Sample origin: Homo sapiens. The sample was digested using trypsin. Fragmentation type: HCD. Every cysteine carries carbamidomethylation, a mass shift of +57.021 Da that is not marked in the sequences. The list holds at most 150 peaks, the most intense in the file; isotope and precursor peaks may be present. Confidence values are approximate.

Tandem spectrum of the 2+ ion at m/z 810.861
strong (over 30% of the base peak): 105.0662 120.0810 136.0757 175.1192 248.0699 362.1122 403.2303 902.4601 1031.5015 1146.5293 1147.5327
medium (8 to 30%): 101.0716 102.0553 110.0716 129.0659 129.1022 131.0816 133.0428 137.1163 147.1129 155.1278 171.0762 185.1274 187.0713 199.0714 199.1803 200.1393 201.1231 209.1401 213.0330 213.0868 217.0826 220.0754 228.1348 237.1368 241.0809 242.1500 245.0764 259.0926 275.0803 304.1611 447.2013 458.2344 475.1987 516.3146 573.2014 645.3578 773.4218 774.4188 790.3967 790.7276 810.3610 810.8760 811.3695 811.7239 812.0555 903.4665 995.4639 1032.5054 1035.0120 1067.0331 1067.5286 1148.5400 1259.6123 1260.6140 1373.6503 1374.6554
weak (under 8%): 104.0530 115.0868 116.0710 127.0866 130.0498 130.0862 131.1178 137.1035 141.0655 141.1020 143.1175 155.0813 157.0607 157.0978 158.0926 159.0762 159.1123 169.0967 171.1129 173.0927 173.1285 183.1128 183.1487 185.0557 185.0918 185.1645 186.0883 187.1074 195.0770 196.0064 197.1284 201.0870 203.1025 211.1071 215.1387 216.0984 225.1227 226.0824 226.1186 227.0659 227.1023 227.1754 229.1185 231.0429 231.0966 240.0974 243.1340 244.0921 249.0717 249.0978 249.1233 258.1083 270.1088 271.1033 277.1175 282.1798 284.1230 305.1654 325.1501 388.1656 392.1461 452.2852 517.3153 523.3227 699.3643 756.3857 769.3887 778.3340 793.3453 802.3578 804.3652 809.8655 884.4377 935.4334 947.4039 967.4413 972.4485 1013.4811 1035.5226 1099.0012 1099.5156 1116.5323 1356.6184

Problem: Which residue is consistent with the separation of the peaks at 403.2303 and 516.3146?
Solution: The separation is 113.0843, consistent with leucine or isoleucine (L/I) at residue mass 113.0841.

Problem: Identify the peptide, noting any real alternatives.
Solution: {"SCNLDEQ(+0.98)QELVER": 0.98}

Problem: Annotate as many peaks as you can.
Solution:
m/z 101.07: Imm-Q
m/z 102.06: Imm-E
m/z 133.04: Imm-C(cam)
m/z 158.09: y1-NH3
m/z 175.12: y1
m/z 220.08: a2
m/z 248.07: b2
m/z 249.07: b2 M+1
m/z 304.16: y2
m/z 305.17: y2 M+1
m/z 362.11: b3
m/z 388.17: internal CNL
m/z 403.23: y3
m/z 447.20: a4
m/z 475.20: b4
m/z 516.31: y4
m/z 517.32: y4 M+1
m/z 573.20: b5-NH3
m/z 645.36: y5
m/z 756.39: y6-NH3
m/z 773.42: y6
m/z 774.42: y6 M+1
m/z 902.46: y7
m/z 903.47: y7 M+1
m/z 1031.50: y8
m/z 1032.51: y8 M+1
m/z 1146.53: y9
m/z 1147.53: y9 M+1
m/z 1148.54: y9 M+2
m/z 1259.61: y10
m/z 1260.61: y10 M+1
m/z 1356.62: y11-NH3
m/z 1373.65: y11
m/z 1374.66: y11 M+1

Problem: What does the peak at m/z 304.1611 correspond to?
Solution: You are looking at y2 at m/z 304.1611, which corresponds to the last 2 residues (ER), charge 1+.